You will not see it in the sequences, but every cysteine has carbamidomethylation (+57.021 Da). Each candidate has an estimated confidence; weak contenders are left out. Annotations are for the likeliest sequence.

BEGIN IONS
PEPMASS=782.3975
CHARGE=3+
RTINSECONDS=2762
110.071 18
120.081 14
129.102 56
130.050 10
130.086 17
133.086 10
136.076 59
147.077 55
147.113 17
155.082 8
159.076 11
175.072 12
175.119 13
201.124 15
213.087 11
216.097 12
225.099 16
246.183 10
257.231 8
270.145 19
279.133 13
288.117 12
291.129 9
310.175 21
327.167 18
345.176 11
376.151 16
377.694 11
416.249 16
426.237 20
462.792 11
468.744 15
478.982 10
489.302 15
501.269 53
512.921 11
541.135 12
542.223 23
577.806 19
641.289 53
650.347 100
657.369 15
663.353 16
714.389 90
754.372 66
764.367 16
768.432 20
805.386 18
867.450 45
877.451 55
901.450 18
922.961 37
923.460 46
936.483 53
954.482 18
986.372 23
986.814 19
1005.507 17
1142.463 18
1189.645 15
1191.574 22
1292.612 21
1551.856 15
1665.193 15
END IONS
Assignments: {"y7": 714.39, "b7": 754.37, "Y immonium": 136.08, "y8": 877.45, "y1": 147.08, "b9-H2O": 936.48, "y5": 501.27, "b6": 641.29, "b17++ 13C": 923.46, "b8": 867.45, "b17++": 922.96, "b5": 542.22, "y11": 1191.57, "y12": 1292.61, "b11++": 577.81, "H immonium": 110.07, "b9": 954.48, "y9": 1005.51, "b2": 225.10, "b9-H2O++": 468.74, "y6": 657.37, "LS internal": 201.12, "TGE internal": 288.12, "SS internal": 175.07, "b7++": 377.69, "TG internal": 159.08, "SVTG internal": 345.18, "y1-NH3": 130.05, "y3": 291.13}
Likeliest peptide: HSSTEVLLSVTGEQYGRPISGQ
Probability correct: 0.99
Molecular formula: C100H161N29O36; Error: +2.0 ppm; Share of listed intensity explained: 58%; Backbone bonds with an ion: 15 of 21; Precursor neutral mass: 2344.171 Da

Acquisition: The sample was obtained from Homo sapiens. Fragmentation | HCD.